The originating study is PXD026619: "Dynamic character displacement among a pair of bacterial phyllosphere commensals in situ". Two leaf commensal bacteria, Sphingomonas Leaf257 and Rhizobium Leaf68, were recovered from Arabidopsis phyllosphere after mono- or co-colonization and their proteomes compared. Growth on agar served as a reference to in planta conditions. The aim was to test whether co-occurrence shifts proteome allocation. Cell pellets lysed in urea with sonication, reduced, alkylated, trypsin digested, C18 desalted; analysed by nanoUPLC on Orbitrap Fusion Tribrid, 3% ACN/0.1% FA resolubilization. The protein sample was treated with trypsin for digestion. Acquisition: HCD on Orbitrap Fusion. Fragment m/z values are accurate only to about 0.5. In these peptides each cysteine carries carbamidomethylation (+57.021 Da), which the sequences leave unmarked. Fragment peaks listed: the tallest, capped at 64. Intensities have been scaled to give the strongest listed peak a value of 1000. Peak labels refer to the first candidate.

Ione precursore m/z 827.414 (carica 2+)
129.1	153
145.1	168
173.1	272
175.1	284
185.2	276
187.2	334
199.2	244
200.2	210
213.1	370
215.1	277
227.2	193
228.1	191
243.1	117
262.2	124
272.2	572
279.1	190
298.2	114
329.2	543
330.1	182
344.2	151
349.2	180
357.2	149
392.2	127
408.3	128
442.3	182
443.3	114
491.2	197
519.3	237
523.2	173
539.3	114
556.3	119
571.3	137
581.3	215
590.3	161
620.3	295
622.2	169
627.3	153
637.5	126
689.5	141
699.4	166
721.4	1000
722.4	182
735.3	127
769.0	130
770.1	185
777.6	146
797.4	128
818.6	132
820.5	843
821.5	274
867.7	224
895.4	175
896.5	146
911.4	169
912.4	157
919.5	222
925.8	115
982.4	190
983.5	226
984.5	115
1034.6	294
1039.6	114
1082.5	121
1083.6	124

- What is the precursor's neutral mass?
  1652.813 Da; that is (m/z − 1.00728) times 2.

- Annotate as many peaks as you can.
  175.1 y1, 185.2 a2, 213.1 b2, 262.2 y2, 344.2 b3, 349.2 y3, 491.2 b4, 519.3 y5, 620.3 b5 or y6, 721.4 y7, 722.4 y7 iso1, 735.3 b6, 818.6 precursor-H2O++, 820.5 y8, 821.5 y8 iso1, 919.5 y9, 1034.6 y10

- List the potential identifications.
  VLMM(ox)EDVVTTGLSSR
Reliability: 95%

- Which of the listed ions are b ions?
  b2, b3, b4 and b6.